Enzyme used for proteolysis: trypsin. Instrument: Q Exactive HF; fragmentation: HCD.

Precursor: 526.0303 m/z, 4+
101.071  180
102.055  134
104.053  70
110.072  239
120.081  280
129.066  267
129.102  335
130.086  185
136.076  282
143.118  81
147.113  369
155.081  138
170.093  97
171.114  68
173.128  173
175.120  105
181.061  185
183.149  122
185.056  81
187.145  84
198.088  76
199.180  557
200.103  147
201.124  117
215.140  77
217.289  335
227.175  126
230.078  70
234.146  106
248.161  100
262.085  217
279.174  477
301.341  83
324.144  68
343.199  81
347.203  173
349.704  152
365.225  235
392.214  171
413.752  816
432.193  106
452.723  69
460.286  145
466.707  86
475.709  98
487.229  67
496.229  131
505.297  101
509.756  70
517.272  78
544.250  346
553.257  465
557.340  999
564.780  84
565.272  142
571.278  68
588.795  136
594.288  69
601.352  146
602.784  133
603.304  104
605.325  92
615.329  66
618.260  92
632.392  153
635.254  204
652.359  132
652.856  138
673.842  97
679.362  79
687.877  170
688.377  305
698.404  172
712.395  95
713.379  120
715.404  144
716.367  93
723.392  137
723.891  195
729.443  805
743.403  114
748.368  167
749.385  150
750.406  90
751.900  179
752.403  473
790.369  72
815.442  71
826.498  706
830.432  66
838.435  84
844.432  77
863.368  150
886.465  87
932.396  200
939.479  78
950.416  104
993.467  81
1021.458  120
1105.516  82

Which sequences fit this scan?
NM(ox)QTSGRLSNVAPPCILRK
Est. probability: 0.99
Other possibilities: none found

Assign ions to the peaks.
101.07 imm. Q | 104.05 imm. M | 129.10 y1-H2O | 130.09 y1-NH3 | 147.11 y1 | 198.09 b2-CH4SO | 262.09 b2 | 365.23 y6++ | 413.75 y7++ | 452.72 b8++ | 487.23 b9-H2O++ | 496.23 b9++ | 544.25 b10-H2O++ | 553.26 b10++ | 602.78 b11++ | 632.39 y5 | 635.25 b6 | 729.44 y6 | 826.50 y7 | 1105.52 b10

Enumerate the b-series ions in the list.
b2, b6, b8, b9, b10 and b11.